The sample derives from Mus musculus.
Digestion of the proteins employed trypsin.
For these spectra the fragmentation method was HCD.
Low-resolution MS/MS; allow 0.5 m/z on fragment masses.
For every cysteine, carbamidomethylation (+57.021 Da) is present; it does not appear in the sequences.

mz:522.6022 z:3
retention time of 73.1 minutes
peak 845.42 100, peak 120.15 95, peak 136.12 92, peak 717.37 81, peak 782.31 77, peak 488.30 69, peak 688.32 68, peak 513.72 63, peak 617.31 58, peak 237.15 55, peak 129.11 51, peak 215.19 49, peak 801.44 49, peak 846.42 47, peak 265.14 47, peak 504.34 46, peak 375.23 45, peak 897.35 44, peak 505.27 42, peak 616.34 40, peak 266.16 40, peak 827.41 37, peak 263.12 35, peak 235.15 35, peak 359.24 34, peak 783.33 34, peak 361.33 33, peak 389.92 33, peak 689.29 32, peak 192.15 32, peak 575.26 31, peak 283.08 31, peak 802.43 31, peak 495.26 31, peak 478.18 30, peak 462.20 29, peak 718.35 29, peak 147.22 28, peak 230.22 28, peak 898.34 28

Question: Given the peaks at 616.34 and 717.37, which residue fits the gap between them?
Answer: A gap of 101.03 fits threonine (T), residue mass 101.05.

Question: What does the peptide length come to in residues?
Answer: 15 residues.

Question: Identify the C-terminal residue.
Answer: K, lysine.

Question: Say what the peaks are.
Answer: y1-H2O 129.11, imm(Y) 136.12, y1 147.22, a2 237.15, b2 265.14, b7++ 361.33, y3 375.23, b8++ 389.92, b5-H2O 462.20, y9-H2O++ 478.18, y4 488.30, b6-H2O 575.26, y5 616.34, y6 717.37, y6 M+1 718.35, y8 845.42, y8 M+1 846.42

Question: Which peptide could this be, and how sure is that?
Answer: YTGASLQGATQLNNK
How sure: high

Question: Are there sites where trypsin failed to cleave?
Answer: It has none.